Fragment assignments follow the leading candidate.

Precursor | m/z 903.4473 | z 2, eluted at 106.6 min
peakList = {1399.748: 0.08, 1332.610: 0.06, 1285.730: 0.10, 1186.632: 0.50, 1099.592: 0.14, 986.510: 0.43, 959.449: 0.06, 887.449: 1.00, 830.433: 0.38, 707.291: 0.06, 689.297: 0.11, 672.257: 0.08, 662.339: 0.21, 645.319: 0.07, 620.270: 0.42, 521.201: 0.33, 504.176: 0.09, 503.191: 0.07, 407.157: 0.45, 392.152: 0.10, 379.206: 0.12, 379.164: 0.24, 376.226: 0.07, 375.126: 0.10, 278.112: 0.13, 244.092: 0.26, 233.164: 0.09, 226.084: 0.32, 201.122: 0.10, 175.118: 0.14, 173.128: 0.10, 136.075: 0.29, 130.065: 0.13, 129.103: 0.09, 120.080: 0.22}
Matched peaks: [(175.12, "y1"), (379.21, "y3"), (662.34, "y5"), (830.43, "y7"), (887.45, "y8"), (986.51, "y9"), (1099.59, "y10"), (1186.63, "y11"), (1285.73, "y12"), (1399.75, "y13"), (244.09, "b2"), (407.16, "b3"), (521.20, "b4"), (620.27, "b5"), (707.29, "b6"), (645.32, "y5-17"), (226.08, "b2-18"), (503.19, "b4-18"), (504.18, "b4-17"), (689.30, "b6-18"), (959.45, "b9-17"), (379.16, "a3"), (173.13, "SL-28 internal"), (201.12, "SL internal"), (278.11, "NY internal"), (392.15, "NYN internal"), (120.08, "imm F"), (136.08, "imm Y")]
Proposed sequence: (ac)-SNYNVSLVGPAPWGFR
Confidence: 0.99
Mods: acetylation on the N-terminus | Molecular formula: C84H120N22O23 | Theoretical neutral mass: 1804.8897 Da | Mass error: -5.3 ppm | Matched intensity: 91% | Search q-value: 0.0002 | Measured neutral mass: 1804.880 Da | Residues the ladder does not order: S1-N2, P10-A11, P12-W13, G14-F15

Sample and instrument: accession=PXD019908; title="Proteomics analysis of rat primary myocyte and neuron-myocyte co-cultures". Organism: Rattus norvegicus. Sample conditions: material: neonatal cardiomyocyte and sympathetic neuron co-culture cells; treatment: co-culture with sympathetic stellate neurons. Proteins were proteolysed with trypsin. Measurements were performed with Q Exactive as the instrument.